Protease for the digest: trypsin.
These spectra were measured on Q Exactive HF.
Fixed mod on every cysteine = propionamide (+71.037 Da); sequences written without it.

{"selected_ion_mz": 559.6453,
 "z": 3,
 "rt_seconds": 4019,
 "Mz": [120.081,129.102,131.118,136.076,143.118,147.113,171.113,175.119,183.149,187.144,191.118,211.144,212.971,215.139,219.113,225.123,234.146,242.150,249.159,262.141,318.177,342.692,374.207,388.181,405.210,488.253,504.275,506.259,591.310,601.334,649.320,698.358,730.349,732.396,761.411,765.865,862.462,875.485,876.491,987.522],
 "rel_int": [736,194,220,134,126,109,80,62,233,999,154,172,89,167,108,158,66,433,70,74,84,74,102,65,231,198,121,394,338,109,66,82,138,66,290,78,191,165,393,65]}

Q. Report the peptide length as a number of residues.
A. Its length is 16 residues.

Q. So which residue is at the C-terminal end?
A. K, lysine.

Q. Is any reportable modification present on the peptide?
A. None to report.

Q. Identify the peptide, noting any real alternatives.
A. TIPLYNLTGLSVSNGK, very strong

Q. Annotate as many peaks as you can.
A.
147.113  y1
318.177  y3
405.210  y4
504.275  y5
591.310  y6
761.411  y8
862.462  y9
215.139  b2
129.102  y1-H2O
388.181  y4-NH3
187.144  a2
374.207  internal-PLY
488.253  internal-PLYN
601.334  internal-PLYNL
136.076  immonium Y

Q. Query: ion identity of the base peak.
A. The ion a2 accounts for m/z 187.144: the first 2 residues (TI), charge 1+, minus CO.

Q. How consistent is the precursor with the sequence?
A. That is an error of -0.2 ppm, since the calculated m/z is 559.6454.